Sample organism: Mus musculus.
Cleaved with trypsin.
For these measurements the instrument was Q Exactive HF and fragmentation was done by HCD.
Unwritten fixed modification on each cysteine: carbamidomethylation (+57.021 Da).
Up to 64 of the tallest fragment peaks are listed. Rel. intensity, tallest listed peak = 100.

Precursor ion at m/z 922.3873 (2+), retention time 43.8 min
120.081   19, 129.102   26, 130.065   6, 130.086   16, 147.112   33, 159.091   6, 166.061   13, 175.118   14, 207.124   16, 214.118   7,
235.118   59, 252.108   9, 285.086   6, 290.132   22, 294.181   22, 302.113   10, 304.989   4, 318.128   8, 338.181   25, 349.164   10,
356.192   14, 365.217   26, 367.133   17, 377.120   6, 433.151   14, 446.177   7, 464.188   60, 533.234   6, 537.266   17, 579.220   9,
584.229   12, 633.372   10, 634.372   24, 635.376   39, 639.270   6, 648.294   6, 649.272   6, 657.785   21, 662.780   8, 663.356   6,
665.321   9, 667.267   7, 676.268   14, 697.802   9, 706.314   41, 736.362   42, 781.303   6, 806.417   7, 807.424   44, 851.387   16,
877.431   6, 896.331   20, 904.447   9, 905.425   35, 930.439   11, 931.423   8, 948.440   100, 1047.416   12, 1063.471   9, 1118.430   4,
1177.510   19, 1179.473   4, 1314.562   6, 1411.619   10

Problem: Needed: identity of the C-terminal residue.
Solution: That is lysine (K).

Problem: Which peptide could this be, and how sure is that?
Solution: MWDPHNDPN[Deamidated]AQGDAFK (0.99)

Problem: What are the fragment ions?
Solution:
mz,ion
120.081,F immonium
129.102,y1-H2O
130.086,y1-NH3
147.112,y1
159.091,W immonium
207.124,internal-PH-CO
235.118,internal-PH
252.108,internal-HN
290.132,a2
294.181,y2
302.113,internal-WD
318.128,b2
365.217,y3
367.133,internal-HND
433.151,b3
464.188,internal-DPHN
537.266,y5
584.229,internal-PN[Deamidated]AQGD
639.270,a5
648.294,y6-NH3
649.272,y12-NH3(2+)
657.785,y12(2+)
665.321,y6
667.267,b5
676.268,internal-PHNDPN[Deamidated]
697.802,y13-NH3(2+)
706.314,y13(2+)
736.362,y7
781.303,b6
851.387,y8
896.331,b7
930.439,y9-H2O
931.423,y9-NH3
948.440,y9
1063.471,y10
1177.510,y11
1314.562,y12
1411.619,y13

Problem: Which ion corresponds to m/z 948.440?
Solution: Peak m/z 948.440 -> y9: the last 9 residues (PNAQGDAFK), charge 1+.

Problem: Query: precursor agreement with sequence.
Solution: The mass error is -1.7 ppm, as the calculated m/z is 922.3889.

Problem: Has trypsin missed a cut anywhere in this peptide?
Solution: None present.

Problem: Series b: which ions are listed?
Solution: b2, b3, b5, b6 and b7.